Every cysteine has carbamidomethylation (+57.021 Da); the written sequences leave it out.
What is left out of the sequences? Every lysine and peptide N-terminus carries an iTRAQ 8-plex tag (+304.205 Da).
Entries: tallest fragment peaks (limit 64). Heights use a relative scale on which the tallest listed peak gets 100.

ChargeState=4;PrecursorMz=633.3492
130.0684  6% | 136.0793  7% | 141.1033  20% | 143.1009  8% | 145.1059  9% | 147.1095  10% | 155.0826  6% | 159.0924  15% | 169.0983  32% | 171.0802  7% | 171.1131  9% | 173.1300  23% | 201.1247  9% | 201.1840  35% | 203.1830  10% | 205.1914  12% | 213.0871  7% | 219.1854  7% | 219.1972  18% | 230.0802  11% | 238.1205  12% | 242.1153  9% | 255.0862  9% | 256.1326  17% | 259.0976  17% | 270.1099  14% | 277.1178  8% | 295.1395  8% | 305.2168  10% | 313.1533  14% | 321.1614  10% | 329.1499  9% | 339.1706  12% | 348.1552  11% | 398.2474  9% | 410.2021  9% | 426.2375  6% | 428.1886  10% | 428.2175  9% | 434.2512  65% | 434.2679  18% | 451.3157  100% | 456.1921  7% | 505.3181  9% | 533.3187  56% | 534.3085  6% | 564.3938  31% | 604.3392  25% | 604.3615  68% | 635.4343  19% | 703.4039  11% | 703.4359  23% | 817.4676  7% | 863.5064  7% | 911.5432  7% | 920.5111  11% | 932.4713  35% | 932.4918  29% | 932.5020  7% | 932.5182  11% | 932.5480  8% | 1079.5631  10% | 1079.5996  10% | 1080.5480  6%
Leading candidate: EVAVNDFLPASTAFEAIK
Posterior probability: 99%
Also possible: nothing close
Modified residues: only the fixed ones
Molecular formula: C102[13C]14H184N26[15N]2O34
Theoretical neutral mass: 2529.3940 Da
Precursor error: -10.4 ppm
Measured neutral mass: 2529.368 Da
Stretches of unproven order: L8-A13, F14-E15
Fragment ions:
ion	m/z
internal AFE	348.16
b(1)	434.25
y(1)	451.32
a(2)	505.32
b(2)	533.32
y(2)	564.39
b(3)	604.36
y(3)	635.43
b(4)	703.44
b(5)	817.47
y(5)	911.54
b(6)	932.50
b(7)	1079.56

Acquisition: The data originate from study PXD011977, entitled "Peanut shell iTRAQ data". Taxon: Arachis hypogaea. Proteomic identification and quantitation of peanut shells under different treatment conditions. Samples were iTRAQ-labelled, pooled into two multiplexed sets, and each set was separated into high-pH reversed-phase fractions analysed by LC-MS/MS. Sample details: run type: fraction series; material: shell; extract: high-pH reversed-phase peptide fraction; itraq channels: mixed treatment conditions. Enzymatic digestion was performed using trypsin. These spectra were measured on TripleTOF 5600.